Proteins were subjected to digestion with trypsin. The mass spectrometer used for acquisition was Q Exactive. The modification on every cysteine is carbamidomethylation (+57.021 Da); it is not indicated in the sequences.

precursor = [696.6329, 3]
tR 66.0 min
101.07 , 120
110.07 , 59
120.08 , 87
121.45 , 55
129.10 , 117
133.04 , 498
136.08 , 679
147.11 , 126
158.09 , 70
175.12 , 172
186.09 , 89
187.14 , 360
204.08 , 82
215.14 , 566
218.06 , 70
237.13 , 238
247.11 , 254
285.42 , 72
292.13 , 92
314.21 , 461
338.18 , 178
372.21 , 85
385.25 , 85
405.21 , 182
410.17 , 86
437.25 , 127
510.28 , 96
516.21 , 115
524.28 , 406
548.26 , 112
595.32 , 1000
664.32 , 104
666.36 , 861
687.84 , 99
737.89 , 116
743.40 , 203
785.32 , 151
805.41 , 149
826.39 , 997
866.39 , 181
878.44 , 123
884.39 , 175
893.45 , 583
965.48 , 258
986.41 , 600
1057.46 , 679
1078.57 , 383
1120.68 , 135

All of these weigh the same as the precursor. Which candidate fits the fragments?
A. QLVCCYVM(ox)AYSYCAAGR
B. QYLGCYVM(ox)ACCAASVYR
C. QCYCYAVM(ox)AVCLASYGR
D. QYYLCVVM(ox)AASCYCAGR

B
b and y ions matched to peaks: 1 for A, 13 for B, 3 for C and 2 for D.

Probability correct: 99%
Fragment assignments:
a1+ 101.07
imm. C(cam) 133.04
imm. Y 136.08
y1-NH3+ 158.09
y1+ 175.12
internal GC 218.06
internal VM(ox) 247.11
b2+ 292.13
y2+ 338.18
b3+ 405.21
internal YVM(ox) 410.17
y3+ 437.25
y4+ 524.28
y5+ 595.32
y6+ 666.36
b6+ 785.32
y7+ 826.39
b7-H2O+ 866.39
b7+ 884.39
y8+ 986.41
y9+ 1057.46